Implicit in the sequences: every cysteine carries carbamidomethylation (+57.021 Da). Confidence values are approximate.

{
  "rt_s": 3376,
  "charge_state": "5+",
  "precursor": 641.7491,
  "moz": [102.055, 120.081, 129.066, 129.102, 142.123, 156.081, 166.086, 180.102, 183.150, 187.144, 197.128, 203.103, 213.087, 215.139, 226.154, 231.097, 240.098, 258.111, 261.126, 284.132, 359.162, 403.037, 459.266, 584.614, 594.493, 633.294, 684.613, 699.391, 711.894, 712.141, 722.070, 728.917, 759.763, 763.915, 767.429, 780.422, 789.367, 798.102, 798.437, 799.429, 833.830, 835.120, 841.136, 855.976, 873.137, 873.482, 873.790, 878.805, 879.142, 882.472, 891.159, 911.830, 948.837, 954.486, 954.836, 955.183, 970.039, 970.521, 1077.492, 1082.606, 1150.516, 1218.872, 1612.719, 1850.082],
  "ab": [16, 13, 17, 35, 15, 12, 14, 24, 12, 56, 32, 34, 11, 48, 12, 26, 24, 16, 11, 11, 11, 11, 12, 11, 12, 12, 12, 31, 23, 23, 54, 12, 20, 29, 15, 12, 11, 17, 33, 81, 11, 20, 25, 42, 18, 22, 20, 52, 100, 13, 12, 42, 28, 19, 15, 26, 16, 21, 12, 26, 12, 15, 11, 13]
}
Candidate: LTEQVNQDLPKEVLAELEALERRVHKM(+15.99)
Match confidence: probable
Modifications: oxidation on M27 | Chemical formula: C138H234N40O45S | Calculated mass: 3203.6972 Da | Bond coverage: 11 of 26 | Measured neutral mass: 3203.709 Da | Residues the ladder does not order: L1-T2, E3-Q4, N6-Q7, P10-K11, E12-V13, L17-M27
Peak assignments:
102.055 imm. E
187.144 a2
197.128 b2-H2O
215.139 b2
699.391 y11²⁺
722.070 y18³⁺
759.763 y19³⁺
763.915 y12²⁺
767.429 y13-CH4SO²⁺
798.102 y20³⁺
798.437 y20³⁺ isotope
799.429 y13²⁺
855.976 y14²⁺
878.805 y22³⁺
879.142 y22³⁺ isotope
911.830 y23³⁺
954.486 y7-NH3
970.039 y16²⁺
1082.606 y18²⁺

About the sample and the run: Sample from Homo sapiens. Frag. method: HCD.